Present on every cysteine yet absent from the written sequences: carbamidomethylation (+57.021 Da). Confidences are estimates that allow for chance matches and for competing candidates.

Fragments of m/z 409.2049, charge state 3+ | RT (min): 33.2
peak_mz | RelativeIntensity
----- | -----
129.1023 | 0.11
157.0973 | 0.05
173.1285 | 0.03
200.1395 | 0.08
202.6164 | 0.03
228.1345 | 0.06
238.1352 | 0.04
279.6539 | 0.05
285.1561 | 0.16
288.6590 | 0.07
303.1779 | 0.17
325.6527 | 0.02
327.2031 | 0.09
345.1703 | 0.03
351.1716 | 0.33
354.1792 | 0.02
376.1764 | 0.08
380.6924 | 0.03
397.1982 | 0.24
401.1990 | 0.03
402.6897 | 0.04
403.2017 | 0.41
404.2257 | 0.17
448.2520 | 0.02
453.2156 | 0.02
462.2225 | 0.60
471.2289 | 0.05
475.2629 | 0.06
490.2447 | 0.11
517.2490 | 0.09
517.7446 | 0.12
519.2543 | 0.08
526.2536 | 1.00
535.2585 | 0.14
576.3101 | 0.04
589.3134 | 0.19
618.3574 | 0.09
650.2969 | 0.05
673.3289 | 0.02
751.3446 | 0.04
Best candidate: GVQYAMTATGAR 99%
Matched intensity: 70%; Bond coverage: 7 of 11; Residues the ladder does not order: G1-V2, Y4-A5, G10-R12
Fragment assignments:
mz,ion
129.1023,a2
157.0973,b2
200.1395,VQ-CO internal
202.6164,y4(2+)
228.1345,VQ internal
238.1352,y5(2+)
279.6539,y6-H2O(2+)
285.1561,b3
288.6590,y6(2+)
303.1779,y3
345.1703,y7-H2O(2+)
354.1792,y7(2+)
380.6924,y8-H2O(2+)
403.2017,prec-H2O(3+)
404.2257,y4
462.2225,y9-H2O(2+)
471.2289,y9(2+)
475.2629,y5
519.2543,b5
526.2536,y10-H2O(2+)
535.2585,y10(2+)
576.3101,y6
650.2969,b6
751.3446,b7

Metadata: The sample derives from Salmonella enterica subsp. enterica serovar Typhimurium str. LT2. Recorded for this sample: strain: LT2; treatment: DSSO cross-linker. Protease: trypsin. These are CID spectra acquired on Orbitrap Fusion Lumos.